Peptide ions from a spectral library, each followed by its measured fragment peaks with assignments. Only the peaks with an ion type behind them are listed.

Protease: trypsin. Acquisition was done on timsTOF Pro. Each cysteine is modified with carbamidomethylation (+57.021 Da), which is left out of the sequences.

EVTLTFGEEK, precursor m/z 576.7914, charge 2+
710.33;100(y6) 924.46;80(y8) 609.29;75(y5) 462.21;45(y4) 823.42;27(y7) 229.12;15(b2) 405.19;14(y3) 249.12;9(internal-TF) 907.45;8(y8-17) 1006.45;8(b9)
1023.52;7(y9)
Conf.: 99%

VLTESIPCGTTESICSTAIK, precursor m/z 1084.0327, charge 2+
2167.05;100(precursor) 625.35;29(b6-18) 643.36;25(b6) 1524.70;24(y14) 530.28;8(b5) 512.27;7(b5-18) 615.37;5(a6) 977.95;3(y18^2+) 679.34;3(y6) 879.45;2(y8)
1637.77;2(y15) 502.28;2(y5-17) 443.25;2(b4) 1853.86;2(y17) 900.45;1(b8) 1267.61;1(y12) 792.43;1(y7) 957.47;1(b9)
Conf.: 99%

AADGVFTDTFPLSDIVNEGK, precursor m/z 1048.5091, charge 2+
2096.00;100(precursor) 1071.56;25(y10) 1025.45;12(b10) 1682.82;10(y15) 561.26;8(b6) 878.38;8(b9) 447.22;6(y4) 414.20;5(b5) 1953.93;4(y18) 386.20;4(a5)
1007.44;4(b10-18) 1535.75;4(y14) 659.37;3(y6) 546.29;3(y5) 861.43;3(y8) 662.31;2(b7) 1838.90;2(y17) 997.46;2(a10) 644.30;2(b7-18) 860.38;2(b9-18)
1218.63;2(y11) 777.34;1(b8) 1416.70;1(y13-18) 977.48;1(y18^2+) 315.13;1(b4) 333.18;1(y3) 343.16;1(internal-VNE) 774.40;1(y7)
Conf.: 99%